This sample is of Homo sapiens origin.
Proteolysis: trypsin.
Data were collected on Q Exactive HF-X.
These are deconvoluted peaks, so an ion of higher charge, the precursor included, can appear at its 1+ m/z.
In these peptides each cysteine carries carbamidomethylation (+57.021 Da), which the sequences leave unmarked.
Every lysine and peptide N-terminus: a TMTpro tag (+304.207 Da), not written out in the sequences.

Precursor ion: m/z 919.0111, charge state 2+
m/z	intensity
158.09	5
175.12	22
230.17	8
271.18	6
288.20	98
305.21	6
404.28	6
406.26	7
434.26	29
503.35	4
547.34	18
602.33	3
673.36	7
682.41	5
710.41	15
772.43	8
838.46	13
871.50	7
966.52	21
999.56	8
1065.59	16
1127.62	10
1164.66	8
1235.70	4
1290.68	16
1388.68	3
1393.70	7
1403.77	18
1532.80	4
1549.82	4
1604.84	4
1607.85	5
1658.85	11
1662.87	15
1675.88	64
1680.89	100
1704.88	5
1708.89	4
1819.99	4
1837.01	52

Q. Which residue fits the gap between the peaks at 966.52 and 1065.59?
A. The two peaks differ by 99.07; this matches valine (V), residue mass 99.07.

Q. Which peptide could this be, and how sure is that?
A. ELYQQVVAQADLR, 99%

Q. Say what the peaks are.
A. y1-NH3 158.09, y1 175.12, y2-NH3 271.18, y2 288.20, tag ion 305.21, a1 406.26, b1 434.26, b2 547.34, y5 602.33, y6 673.36, a3 682.41, b3 710.41, y7 772.43, b4 838.46, y8 871.50, b5 966.52, y9 999.56, b6 1065.59, y10 1127.62, b7 1164.66, b8 1235.70, y11 1290.68, y12 1403.77, b11-NH3 1532.80, b11 1549.82, precursor 1837.01

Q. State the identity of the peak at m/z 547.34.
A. Ion b2 is the peak at m/z 547.34: the first 2 residues (EL), charge 1+.